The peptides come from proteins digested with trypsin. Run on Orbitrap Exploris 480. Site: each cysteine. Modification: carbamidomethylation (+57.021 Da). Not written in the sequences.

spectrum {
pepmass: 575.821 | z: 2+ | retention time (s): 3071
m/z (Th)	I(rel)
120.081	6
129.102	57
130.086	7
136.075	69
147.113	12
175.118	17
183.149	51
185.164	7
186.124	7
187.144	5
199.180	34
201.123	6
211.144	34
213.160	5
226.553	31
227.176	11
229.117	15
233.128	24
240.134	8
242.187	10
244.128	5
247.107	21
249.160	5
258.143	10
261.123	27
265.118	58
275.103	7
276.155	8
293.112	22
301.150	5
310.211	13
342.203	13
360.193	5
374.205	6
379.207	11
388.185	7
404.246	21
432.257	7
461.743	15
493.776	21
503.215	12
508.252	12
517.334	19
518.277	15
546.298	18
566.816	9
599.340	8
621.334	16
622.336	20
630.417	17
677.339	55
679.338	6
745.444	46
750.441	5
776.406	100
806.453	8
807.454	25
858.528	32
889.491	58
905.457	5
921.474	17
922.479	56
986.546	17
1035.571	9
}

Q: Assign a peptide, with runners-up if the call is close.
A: EYIDILKEK
ID confidence: 0.99

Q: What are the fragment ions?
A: 129.102 (y1-H2O) | 130.086 (y1-NH3) | 136.075 (immonium Y) | 147.113 (y1) | 258.143 (y2-H2O) | 265.118 (a2) | 275.103 (b2-H2O) | 276.155 (y2) | 293.112 (b2) | 342.203 (int(IDI)) | 388.185 (b3-H2O) | 404.246 (y3) | 503.215 (b4-H2O) | 517.334 (y4) | 566.816 (p-H2O²⁺) | 630.417 (y5) | 745.444 (y6) | 858.528 (y7)
Probable co-eluting peptide: YPIVMNSVAR (2+), giving 175.118 (y1) | 261.123 (b2) | 374.205 (b3) | 432.257 (y4) | 546.298 (y5) | 677.339 (y6) | 776.406 (y7) | 889.491 (y8) | 986.546 (y9)